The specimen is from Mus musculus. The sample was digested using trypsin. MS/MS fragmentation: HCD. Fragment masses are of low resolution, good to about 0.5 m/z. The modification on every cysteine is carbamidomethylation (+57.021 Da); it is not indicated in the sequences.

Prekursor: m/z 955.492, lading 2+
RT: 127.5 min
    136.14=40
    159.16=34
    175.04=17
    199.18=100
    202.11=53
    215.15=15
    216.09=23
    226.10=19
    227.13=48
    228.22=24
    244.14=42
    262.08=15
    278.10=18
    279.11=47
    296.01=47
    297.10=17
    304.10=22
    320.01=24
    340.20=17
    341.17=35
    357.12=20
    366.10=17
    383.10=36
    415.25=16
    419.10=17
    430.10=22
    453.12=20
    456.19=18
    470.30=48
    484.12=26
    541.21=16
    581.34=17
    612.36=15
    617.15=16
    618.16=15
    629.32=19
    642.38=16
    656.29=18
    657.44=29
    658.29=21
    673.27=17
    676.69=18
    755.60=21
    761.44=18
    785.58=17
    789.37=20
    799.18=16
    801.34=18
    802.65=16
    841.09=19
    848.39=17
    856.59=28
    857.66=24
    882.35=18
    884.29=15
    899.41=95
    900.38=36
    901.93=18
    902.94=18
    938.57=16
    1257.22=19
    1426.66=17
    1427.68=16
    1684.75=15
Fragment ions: y2+ = 296.01, y3+ = 383.10, y4+ = 484.12, y7+ = 801.34, y13++ = 785.58, b2+ = 227.13, b3+ = 341.17, b4+ = 470.30, b5+ = 656.29, b7+ = 899.41, b11++ = 657.44, b12+ = 1426.66, y2-H2O+ = 278.10, y3-NH3+ = 366.10, b4-NH3+ = 453.12, b7-NH3+ = 882.35, a2+ = 199.18, immonium Y = 136.14, immonium W = 159.16, b7+ isotope = 900.38, b12+ isotope = 1427.68
Shortlist: {"LINEWSRPIFGLTSNY": "99%"}
Calculated mass: 1908.9734 Da; Matched intensity: 45%; Bonds covered: 10 of 15; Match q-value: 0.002; Protein's organism: Mus musculus; Precursor neutral mass: 1908.969 Da; Peptide ends: one end was not made by the enzyme